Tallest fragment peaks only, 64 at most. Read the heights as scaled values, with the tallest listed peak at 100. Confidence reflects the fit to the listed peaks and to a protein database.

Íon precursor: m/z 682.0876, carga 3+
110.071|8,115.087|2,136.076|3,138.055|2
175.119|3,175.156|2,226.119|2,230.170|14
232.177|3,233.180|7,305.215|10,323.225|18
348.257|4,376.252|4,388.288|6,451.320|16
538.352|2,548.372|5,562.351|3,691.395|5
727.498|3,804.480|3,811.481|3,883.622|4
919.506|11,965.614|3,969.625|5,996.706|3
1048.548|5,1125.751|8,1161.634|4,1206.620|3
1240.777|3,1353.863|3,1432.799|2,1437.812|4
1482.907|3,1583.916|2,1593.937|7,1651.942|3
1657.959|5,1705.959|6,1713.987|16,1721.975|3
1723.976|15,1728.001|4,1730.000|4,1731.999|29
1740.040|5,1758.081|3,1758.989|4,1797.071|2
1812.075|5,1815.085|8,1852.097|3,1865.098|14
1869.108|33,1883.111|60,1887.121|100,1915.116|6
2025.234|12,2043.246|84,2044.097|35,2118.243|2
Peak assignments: 451.32 = y1 | 883.62 = y2 | 996.71 = y3 | 1125.75 = y4 | 1240.78 = y5 | 1353.86 = y6 | 1482.91 = y7 | 562.35 = b2 | 691.40 = b3 | 804.48 = b4 | 919.51 = b5 | 1048.55 = b6 | 1161.63 = b7 | 1593.94 = b8 | 305.22 = tag ion
Peptide call: EK[TMTpro]ELDELK[TMTpro]K[TMTpro] (confidence 0.90)
Mass error: +0.6 ppm | Explained intensity: 13% | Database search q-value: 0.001 | Protein's organism: Rattus norvegicus | Measured neutral mass: 2043.241 Da

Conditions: Sample from Rattus norvegicus. Conditions of this sample: material: hippocampus; time: aged (70 weeks old at start); tmt mix: ethanol gavage and water gavage rats; fraction: 22. Protease for the digest: trypsin. The measurements were made on Q Exactive HF.